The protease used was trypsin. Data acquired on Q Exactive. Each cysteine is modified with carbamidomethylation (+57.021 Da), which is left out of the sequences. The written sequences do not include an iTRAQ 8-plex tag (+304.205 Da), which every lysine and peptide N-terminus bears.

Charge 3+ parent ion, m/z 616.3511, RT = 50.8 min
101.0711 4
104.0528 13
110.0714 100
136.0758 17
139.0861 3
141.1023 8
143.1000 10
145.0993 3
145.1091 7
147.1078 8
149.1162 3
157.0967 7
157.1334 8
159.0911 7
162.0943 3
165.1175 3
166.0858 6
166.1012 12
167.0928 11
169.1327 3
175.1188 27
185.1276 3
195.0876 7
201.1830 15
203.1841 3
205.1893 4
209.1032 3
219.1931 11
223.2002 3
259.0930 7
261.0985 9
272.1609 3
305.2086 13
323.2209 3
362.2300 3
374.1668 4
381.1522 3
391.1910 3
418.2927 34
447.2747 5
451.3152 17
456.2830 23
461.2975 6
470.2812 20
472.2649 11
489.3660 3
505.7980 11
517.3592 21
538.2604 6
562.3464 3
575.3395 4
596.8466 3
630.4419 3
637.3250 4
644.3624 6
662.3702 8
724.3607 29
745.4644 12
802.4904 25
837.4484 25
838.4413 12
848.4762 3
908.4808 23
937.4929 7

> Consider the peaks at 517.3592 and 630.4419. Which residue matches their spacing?
The spacing of 113.0827 matches leucine or isoleucine (L/I), whose residue mass is 113.0841.

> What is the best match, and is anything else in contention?
LVIDGHAISVFSER
Probability correct: 90%
Close rivals: nothing close

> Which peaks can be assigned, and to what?
110.0714 -> Imm-H, 418.2927 -> b1, 724.3607 -> y6, 175.1188 -> y1, 802.4904 -> b5, 837.4484 -> y7, 908.4808 -> y8, 517.3592 -> b2, 470.2812 -> b6++, 305.2086 -> intact tag, 745.4644 -> b4, 167.0928 -> int(GH-CO), 505.7980 -> b7++, 157.1334 -> int(AI-CO), 195.0876 -> int(GH), 538.2604 -> y4, 637.3250 -> y5, 374.1668 -> y3-NH3, 630.4419 -> b3, 185.1276 -> int(AI), 596.8466 -> b9-H2O++, 391.1910 -> y3, 272.1609 -> int(AIS), 209.1032 -> int(HA), 381.1522 -> int(DGHA), 489.3660 -> a2, 562.3464 -> b8++

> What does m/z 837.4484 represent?
m/z 837.4484 represents y7, namely the last 7 residues (ISVFSER), charge 1+.